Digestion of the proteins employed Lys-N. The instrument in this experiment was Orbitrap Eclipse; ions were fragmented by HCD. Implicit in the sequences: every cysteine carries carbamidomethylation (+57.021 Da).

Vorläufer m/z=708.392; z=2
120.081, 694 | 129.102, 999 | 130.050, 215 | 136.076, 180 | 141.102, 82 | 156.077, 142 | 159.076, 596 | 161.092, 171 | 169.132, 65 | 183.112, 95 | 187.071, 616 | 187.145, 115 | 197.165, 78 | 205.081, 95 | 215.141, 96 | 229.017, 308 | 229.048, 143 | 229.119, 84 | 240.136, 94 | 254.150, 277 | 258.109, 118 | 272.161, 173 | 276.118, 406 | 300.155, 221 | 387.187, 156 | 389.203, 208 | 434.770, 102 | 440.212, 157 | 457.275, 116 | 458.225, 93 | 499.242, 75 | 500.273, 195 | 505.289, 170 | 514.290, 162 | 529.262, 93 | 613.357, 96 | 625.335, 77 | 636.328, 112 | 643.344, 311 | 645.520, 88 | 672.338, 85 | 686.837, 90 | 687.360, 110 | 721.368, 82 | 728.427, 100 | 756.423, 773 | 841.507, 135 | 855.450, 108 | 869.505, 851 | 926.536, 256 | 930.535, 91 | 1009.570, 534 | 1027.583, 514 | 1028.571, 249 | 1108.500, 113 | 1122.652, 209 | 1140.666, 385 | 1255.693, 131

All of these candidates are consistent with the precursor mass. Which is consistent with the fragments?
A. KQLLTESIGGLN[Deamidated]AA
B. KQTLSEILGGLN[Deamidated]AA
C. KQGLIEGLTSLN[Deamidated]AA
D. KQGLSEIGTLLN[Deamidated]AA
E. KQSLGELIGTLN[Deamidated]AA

E, i.e. KQSLGELIGTLN[Deamidated]AA.

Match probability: 0.99
Matched peaks: 161.092 -> y2 | 276.118 -> y3 | 389.203 -> y4 | 457.275 -> b4 | 514.290 -> b5 | 643.344 -> b6 | 756.423 -> b7 | 869.505 -> b8 | 926.536 -> b9 | 1027.583 -> b10 | 1140.666 -> b11 | 1255.693 -> b12 | 258.109 -> y3-18 | 529.262 -> y6-18 | 240.136 -> b2-17 | 625.335 -> b6-18 | 1009.570 -> b10-18 | 505.289 -> b10-18^2 | 1122.652 -> b11-18 | 728.427 -> a7 | 159.076 -> int GT | 187.071 -> int GE | 187.145 -> int TL-28 | 215.141 -> int TL | 229.119 -> int LN[Deamidated] | 254.150 -> int IGT-18 | 272.161 -> int IGT | 300.155 -> int LGE | 387.187 -> int SLGE